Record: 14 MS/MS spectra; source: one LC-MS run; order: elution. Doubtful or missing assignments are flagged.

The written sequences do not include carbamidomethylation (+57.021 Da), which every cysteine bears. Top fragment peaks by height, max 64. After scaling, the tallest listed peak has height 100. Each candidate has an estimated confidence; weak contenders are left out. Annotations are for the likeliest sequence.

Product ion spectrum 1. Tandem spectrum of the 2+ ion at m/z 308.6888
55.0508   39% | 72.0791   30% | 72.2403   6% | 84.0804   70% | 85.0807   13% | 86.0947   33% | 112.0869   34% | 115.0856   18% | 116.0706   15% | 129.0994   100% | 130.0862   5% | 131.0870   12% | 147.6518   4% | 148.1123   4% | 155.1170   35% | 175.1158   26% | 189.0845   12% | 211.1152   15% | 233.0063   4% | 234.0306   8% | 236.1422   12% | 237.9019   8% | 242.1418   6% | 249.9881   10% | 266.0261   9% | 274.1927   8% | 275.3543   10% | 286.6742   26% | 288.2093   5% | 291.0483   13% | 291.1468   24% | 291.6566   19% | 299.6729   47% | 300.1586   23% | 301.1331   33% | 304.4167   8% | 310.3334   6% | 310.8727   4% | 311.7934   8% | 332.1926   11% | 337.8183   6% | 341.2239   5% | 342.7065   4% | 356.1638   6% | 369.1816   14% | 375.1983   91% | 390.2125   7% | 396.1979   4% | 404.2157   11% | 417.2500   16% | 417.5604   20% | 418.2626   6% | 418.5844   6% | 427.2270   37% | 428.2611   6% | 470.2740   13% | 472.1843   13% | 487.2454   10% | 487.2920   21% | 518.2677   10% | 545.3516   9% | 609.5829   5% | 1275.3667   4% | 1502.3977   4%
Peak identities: none
Sequence: unidentified

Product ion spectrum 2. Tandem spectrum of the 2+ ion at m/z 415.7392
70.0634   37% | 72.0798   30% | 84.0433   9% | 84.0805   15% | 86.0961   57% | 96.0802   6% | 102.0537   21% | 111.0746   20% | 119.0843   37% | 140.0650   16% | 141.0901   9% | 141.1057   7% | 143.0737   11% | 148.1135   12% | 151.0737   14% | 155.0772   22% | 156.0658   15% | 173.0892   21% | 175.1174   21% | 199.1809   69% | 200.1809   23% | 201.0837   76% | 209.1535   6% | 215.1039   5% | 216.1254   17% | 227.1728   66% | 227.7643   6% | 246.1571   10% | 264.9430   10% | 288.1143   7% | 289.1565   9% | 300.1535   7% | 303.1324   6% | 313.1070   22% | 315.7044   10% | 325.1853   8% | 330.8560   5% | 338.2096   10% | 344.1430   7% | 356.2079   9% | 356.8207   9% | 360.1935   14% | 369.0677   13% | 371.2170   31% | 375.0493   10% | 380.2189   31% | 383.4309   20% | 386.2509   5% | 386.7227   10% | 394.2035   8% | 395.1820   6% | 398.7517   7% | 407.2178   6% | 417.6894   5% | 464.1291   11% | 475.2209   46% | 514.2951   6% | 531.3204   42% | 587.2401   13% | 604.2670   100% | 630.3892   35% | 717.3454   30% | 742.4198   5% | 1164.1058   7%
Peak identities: 175.12 (y1 +R), 531.32 (y4 +DLK), 630.39 (y5 +V), 380.22 (y6++ +E), 201.08 (b2 +AE), 300.15 (b3 +V), 514.30 (y4-NH3), 371.22 (y6-H2O++), 173.09 (a2), 344.14 (internal-EVD), 72.08 (V immonium), 84.04 (E-H2O immonium), 84.08 (K-NH3 immonium), 86.10 (L/I immonium), 102.05 (E immonium)
Sequence: AEVDLKR
Conf.: 60%

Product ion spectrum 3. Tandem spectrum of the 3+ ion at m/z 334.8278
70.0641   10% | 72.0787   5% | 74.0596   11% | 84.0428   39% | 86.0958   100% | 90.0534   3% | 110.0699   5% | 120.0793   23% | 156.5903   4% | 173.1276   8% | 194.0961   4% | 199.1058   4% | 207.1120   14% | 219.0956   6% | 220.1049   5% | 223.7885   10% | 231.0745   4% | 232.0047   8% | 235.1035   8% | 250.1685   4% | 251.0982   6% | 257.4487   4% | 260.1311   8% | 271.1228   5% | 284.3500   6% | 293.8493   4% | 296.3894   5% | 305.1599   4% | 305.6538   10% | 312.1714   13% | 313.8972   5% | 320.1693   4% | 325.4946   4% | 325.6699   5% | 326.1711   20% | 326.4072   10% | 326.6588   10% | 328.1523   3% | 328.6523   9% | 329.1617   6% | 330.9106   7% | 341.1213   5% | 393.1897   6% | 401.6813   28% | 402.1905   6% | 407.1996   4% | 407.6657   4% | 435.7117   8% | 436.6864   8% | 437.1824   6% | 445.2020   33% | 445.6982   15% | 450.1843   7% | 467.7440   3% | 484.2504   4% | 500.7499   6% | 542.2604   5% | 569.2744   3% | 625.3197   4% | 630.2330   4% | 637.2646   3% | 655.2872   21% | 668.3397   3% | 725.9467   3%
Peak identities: 156.59 (y2++ +HR), 271.12 (y4++ +ND), 655.29 (y5 +N), 328.15 (y5++), 401.68 (y6++ +F), 445.20 (y7++ +S), 436.69 (y7-NH3++), 173.13 (a2), 86.10 (L/I immonium), 110.07 (H immonium), 120.08 (F immonium)
Sequence: LSFNNDHR
Conf.: 90%
From protein: Outer envelope pore protein 37 (L484_020346, W9RFB9)
Location: 76-83

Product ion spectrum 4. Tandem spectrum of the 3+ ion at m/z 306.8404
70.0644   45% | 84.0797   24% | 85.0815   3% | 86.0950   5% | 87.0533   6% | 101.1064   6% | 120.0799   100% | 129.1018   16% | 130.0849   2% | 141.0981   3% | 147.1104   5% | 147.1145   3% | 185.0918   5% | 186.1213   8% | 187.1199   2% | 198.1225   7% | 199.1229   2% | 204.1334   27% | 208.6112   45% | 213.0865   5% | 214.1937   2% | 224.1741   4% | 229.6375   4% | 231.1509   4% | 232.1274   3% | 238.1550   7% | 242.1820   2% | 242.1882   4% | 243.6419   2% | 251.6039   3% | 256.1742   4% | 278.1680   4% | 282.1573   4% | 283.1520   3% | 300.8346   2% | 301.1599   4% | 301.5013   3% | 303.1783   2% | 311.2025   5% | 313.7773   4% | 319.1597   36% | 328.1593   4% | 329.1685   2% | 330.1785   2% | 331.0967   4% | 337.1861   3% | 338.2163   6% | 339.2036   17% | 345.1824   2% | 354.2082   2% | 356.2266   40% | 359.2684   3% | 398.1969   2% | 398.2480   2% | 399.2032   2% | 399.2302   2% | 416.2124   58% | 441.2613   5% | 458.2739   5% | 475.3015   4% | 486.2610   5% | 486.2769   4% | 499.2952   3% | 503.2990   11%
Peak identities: none
Sequence: no reliable match

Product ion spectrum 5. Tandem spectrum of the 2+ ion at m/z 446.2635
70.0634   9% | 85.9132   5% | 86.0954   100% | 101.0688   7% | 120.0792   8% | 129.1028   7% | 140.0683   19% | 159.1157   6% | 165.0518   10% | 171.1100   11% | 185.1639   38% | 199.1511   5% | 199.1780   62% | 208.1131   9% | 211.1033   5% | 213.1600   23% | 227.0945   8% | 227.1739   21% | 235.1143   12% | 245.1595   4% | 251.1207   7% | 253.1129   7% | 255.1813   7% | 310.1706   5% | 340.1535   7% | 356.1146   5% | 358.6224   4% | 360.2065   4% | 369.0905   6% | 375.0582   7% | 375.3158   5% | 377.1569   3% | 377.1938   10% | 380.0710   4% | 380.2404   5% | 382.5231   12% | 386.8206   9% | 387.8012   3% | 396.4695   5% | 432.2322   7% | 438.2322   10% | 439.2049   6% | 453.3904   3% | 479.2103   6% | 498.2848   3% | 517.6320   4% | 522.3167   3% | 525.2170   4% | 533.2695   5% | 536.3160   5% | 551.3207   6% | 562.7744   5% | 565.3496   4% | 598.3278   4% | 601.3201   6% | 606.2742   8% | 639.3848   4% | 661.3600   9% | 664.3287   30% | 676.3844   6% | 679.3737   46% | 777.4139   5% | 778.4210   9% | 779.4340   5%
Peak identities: none
Sequence: not identified

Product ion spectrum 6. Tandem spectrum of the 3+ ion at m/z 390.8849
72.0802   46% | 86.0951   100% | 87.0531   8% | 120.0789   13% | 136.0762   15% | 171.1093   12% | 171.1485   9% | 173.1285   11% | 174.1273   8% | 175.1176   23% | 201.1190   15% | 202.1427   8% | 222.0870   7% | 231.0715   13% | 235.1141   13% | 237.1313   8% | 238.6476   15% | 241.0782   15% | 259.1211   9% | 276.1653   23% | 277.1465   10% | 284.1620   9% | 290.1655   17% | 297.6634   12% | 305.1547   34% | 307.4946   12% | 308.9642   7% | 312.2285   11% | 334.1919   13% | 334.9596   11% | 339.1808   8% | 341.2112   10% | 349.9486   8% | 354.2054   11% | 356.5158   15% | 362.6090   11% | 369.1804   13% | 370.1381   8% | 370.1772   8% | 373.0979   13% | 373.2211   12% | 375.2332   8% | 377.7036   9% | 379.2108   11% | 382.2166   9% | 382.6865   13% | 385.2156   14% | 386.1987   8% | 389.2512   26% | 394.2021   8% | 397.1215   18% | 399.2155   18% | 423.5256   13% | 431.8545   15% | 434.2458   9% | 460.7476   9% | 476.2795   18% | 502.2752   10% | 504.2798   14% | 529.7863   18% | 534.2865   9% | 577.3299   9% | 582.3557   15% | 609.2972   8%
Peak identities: 175.12 (y1 +R), 276.17 (y2 +T), 389.25 (y3 +I), 476.28 (y4 +S), 238.65 (y4++), 577.33 (y5 +T), 297.66 (b5++), 334.19 (b3-H2O), 339.18 (b6-H2O++), 385.22 (parent-NH3+++), 86.10 (L/I immonium)
Sequence: LTHLETSITR
Conf.: 98%
From protein: CCR4-NOT transcription complex subunit 3 (L484_025148, W9RL65)
Location: 168-177

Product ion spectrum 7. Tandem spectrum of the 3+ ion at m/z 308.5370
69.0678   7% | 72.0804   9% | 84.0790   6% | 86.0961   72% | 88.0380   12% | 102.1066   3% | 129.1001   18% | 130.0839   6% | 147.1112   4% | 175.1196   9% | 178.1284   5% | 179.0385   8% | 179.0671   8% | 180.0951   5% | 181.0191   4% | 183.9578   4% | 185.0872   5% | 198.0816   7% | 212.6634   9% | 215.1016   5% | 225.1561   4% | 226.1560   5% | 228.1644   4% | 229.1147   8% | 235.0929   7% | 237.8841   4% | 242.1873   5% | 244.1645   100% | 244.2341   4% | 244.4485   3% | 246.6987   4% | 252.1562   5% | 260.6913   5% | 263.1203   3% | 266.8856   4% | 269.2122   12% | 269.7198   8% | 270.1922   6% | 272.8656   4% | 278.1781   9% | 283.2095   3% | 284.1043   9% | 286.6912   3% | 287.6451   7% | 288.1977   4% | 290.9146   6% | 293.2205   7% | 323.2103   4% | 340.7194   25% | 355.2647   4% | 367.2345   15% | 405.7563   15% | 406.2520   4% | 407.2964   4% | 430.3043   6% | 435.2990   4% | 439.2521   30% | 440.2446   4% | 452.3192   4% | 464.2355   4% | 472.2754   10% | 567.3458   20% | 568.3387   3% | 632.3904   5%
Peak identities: 147.11 (y1 +K), 244.16 (y2 +P), 472.28 (y4 +ID), 405.76 (y7++ +KPL), 242.19 (b2 +IK), 452.32 (b4 +PL), 283.21 (b5++ +I), 340.72 (b6++ +D), 129.10 (y1-H2O), 130.08 (y1-NH3), 226.16 (y2-H2O), 567.35 (y5-H2O), 568.34 (y5-NH3), 225.16 (b2-NH3), 435.30 (b4-NH3), 439.25 (internal-PLID), 84.08 (K-NH3 immonium), 86.10 (L/I immonium), 88.04 (D immonium)
Sequence: IKPLIDPK
Conf.: 99%
From protein: Quinone oxidoreductase-like protein (L484_020497, W9S0M4)
Location: 286-293

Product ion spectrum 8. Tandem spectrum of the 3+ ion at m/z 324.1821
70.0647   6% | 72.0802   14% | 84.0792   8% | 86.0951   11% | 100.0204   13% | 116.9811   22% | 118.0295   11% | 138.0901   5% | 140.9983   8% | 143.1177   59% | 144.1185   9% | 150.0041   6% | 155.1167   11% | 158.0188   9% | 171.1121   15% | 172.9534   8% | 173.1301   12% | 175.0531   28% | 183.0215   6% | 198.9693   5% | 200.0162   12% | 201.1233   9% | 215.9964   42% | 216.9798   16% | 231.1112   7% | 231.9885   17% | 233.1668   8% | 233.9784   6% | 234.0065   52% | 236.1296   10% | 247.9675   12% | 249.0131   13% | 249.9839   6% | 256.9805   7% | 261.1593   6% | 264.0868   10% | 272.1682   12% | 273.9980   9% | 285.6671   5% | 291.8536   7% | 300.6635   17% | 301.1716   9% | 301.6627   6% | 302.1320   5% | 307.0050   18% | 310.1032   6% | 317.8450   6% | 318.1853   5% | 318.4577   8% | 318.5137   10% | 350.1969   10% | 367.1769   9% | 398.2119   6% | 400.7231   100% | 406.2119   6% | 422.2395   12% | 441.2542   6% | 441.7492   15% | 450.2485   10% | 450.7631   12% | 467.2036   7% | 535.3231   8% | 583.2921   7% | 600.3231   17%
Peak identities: none
Sequence: no confident match

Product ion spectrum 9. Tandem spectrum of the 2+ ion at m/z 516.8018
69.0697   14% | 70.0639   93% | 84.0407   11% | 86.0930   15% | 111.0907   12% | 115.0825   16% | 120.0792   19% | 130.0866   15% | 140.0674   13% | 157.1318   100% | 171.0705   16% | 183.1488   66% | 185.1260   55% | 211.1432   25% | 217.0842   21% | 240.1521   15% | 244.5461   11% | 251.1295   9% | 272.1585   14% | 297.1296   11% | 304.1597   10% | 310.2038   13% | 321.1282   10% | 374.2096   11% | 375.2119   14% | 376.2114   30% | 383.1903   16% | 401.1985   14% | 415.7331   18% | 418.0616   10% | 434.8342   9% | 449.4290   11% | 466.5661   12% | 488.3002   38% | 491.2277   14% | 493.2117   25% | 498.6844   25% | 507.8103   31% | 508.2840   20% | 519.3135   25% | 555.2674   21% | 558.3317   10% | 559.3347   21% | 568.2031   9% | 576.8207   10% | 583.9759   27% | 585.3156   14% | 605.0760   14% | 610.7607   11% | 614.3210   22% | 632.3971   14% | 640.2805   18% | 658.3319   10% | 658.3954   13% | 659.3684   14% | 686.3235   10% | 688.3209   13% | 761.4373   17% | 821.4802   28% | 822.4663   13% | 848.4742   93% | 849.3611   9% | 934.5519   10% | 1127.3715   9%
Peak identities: 519.31 (y5), 632.40 (y6 +L), 761.44 (y7 +E), 848.47 (y8 +S), 185.13 (b2 +AL), 272.16 (b3 +S), 401.20 (b4 +E), 585.32 (b6 +LA), 130.09 (y1-NH3), 415.73 (y8-H2O++), 383.19 (b4-H2O), 157.13 (a2), 508.28 (parent-NH3++), 86.09 (L/I immonium)
Sequence: ALSELASTLK
Conf.: 99%

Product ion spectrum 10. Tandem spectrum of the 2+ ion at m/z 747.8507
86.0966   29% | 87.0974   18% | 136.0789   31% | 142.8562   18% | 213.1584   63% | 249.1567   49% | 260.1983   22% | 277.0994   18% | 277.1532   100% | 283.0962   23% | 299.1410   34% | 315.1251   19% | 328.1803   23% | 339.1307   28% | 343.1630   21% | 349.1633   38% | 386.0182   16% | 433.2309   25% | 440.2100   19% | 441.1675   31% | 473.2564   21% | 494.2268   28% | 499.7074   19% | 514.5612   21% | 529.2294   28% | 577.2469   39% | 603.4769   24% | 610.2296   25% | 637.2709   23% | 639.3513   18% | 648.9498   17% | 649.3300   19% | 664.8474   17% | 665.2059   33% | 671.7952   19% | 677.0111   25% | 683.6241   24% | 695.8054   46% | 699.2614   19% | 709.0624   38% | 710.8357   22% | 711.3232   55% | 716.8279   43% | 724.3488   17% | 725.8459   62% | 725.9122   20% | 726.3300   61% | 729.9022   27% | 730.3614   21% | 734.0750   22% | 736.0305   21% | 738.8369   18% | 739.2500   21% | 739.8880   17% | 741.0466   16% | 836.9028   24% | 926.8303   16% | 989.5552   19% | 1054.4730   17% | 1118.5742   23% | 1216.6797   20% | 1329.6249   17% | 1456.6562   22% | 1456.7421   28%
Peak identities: none
Sequence: unidentified

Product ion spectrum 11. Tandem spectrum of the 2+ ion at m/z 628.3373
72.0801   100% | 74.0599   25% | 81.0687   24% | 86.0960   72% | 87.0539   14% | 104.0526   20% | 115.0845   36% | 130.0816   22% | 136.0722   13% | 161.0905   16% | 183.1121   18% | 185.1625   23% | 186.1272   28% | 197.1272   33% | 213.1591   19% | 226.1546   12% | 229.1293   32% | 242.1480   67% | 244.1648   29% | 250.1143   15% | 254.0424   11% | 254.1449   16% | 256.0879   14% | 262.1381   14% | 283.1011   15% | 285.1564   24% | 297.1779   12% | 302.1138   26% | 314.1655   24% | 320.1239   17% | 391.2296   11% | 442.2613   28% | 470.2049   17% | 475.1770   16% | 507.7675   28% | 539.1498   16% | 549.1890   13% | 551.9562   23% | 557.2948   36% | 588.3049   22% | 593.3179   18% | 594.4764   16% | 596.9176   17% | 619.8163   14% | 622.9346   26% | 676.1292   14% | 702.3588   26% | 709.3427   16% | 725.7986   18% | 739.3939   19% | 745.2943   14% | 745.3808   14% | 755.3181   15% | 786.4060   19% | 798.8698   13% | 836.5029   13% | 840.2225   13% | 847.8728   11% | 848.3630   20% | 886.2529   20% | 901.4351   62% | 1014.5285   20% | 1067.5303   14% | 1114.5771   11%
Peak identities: none
Sequence: unidentified

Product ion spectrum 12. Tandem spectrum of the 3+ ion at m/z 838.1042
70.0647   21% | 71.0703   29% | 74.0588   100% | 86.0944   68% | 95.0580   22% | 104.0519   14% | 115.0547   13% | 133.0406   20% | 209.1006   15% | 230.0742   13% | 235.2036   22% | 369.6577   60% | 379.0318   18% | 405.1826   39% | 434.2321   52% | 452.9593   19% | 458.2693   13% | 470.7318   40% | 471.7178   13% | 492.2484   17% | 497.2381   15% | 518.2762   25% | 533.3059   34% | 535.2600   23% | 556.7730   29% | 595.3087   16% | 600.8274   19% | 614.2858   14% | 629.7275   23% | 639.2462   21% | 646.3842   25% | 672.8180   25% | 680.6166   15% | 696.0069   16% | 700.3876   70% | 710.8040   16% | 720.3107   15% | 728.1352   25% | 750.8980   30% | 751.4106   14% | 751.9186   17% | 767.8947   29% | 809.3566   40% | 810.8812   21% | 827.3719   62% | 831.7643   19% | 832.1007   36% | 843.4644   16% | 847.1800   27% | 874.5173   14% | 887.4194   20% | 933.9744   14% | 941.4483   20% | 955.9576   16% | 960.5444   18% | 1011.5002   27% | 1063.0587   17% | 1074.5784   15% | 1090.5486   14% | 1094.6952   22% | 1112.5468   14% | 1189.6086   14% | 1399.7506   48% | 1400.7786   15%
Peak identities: 434.23 (y4), 533.31 (y5 +V), 646.38 (y6 +I), 751.41 (y14++), 843.46 (y16++ +IA), 209.10 (b2 +AH), 827.37 (b8), 470.73 (b9++ +I), 1011.50 (b10 +A), 1112.55 (b11 +T), 556.77 (b11++), 1090.55 (b21++), 809.36 (b8-H2O), 405.18 (b8-H2O++), 497.24 (b10-H2O++), 810.88 (b16-H2O++), 832.10 (parent-H2O+++), 70.06 (P immonium), 74.06 (T immonium), 86.09 (L/I immonium), 104.05 (M immonium), 751.92 (y14++ isotope)
Sequence: AHTDMVTAIATPIDNSDIIVTASR
Conf.: 90%
From protein: Guanine nucleotide-binding protein subunit beta-like protein (L484_017402, W9R532)
Location: 14-37

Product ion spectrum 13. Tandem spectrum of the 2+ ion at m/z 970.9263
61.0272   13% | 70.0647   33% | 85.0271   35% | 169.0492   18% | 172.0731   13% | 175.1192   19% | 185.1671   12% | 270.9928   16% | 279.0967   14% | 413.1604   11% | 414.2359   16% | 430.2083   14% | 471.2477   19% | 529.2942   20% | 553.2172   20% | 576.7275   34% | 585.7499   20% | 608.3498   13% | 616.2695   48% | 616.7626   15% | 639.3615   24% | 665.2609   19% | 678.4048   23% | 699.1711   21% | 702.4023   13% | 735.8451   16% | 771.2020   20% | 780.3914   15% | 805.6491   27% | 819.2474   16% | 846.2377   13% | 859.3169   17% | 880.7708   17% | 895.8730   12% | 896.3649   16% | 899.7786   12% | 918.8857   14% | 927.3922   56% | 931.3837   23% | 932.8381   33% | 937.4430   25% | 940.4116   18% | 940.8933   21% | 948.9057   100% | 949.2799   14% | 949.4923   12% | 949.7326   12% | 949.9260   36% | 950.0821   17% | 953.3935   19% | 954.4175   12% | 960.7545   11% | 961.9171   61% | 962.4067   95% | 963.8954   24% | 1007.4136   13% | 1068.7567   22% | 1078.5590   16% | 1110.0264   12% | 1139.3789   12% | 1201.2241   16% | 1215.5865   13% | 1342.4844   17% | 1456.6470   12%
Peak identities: none
Sequence: no peptide assigned

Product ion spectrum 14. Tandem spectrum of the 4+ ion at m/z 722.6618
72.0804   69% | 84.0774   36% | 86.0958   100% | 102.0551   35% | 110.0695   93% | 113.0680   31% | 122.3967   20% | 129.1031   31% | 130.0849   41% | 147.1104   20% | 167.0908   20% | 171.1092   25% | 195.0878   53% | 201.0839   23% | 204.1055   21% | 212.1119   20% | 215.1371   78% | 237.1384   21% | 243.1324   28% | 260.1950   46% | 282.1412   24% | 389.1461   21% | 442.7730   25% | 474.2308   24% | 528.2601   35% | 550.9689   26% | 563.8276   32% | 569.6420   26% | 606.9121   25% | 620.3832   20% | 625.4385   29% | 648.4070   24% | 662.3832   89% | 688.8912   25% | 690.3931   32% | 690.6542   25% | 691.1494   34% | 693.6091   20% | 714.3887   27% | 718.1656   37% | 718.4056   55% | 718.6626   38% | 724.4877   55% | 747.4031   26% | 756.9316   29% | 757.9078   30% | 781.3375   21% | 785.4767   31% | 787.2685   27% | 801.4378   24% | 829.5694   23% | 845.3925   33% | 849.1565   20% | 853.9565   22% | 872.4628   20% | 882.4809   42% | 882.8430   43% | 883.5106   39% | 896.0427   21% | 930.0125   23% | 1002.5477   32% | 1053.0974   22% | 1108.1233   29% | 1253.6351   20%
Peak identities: 147.11 (y1 +K), 260.20 (y2 +I), 648.41 (y5 +FLQ), 785.48 (y6 +H), 442.77 (y7++ +V), 563.83 (y9++ +IE), 756.93 (y13++), 853.96 (y15++ +GH), 569.64 (y15+++), 690.39 (y25++++), 243.13 (b2 +EI), 1002.55 (b19++), 747.40 (b21+++ +VH), 129.10 (y1-H2O), 130.08 (y1-NH3), 528.26 (b5-H2O), 872.46 (b17-H2O++), 102.06 (a1), 215.14 (a2), 718.17 (parent-H2O++++), 718.41 (parent-NH3++++), 167.09 (internal-GH-CO), 195.09 (internal-GH), 72.08 (V immonium), 86.10 (L/I immonium), 110.07 (H immonium), 718.66 (parent-NH3++++ isotope)
Sequence: EITTTKPLALLGHGITDIEVHFLQIK
Conf.: 90%
From protein: Chalcone-flavonone isomerase family protein (CHI3, A0A0M4KLL4)
Location: 16-41

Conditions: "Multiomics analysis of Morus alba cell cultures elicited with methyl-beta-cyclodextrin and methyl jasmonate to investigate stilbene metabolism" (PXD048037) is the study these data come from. organism=Morus alba. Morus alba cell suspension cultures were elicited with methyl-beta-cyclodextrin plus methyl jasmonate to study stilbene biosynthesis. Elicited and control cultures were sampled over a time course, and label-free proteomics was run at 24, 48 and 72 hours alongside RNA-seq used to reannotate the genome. Experimental condition: material: suspension culture cells; extract: total protein, phenol extraction, tryptic digest. The sample was digested using trypsin. Precursors were fragmented using CID; instrument: 6550 iFunnel Q-TOF LC/MS.